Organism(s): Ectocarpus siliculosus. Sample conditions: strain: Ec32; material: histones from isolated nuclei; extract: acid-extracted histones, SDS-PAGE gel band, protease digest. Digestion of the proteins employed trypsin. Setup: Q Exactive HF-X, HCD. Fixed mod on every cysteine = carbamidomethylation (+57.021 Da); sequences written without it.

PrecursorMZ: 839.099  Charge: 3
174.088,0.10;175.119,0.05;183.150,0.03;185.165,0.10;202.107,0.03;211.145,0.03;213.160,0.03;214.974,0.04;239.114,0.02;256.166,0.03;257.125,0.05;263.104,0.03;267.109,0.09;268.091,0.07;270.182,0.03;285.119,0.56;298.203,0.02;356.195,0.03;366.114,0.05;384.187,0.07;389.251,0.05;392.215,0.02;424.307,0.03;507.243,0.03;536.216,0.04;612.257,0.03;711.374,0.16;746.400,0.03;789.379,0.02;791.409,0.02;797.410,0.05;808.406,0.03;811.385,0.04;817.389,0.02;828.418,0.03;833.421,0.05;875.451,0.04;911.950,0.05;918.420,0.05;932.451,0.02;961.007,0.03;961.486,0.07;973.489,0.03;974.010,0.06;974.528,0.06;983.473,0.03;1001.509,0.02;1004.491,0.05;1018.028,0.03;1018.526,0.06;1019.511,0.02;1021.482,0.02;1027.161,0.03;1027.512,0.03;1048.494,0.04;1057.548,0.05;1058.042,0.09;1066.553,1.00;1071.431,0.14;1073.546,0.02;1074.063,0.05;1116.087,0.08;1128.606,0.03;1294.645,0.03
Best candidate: (fo)-QQVPLVNDRFSAKEELEDLTR
Estimated probability: 0.85
Could also be: something else - 0.15
Explained intensity: 69% | Bonds covered: 11 of 20 | Source protein: Cytochrome b559 subunit alpha (psbE, D1J7D5) | Position in protein: 62-82 | Organism: Ectocarpus siliculosus | Measured neutral mass: 2514.275 Da | Order not fixed by the main ion series: Q1-Q2, N7-D8, R9-K13, L16-D18, L19-T20
Labelled peaks: 175.119: y1, 389.251: y3, 746.400: y6, 875.451: y7, 1004.491: y8, 797.410: y13^2, 911.950: y15^2, 961.486: y16^2, 1018.028: y17^2, 1066.553: y18^2, 711.374: y18^3, 1116.087: y19^2, 285.119: b2, 384.187: b3, 1057.548: y18-H2O^2, 1058.042: y18-NH3^2, 267.109: b2-H2O, 268.091: b2-NH3, 1294.645: b11-H2O, 257.125: a2, 356.195: a3, 833.421: precursor-NH3^3, 183.150: PL-CO internal, 185.165: LV-CO internal, 211.145: PL internal, 213.160: LV internal, 1018.526: y17^2 13C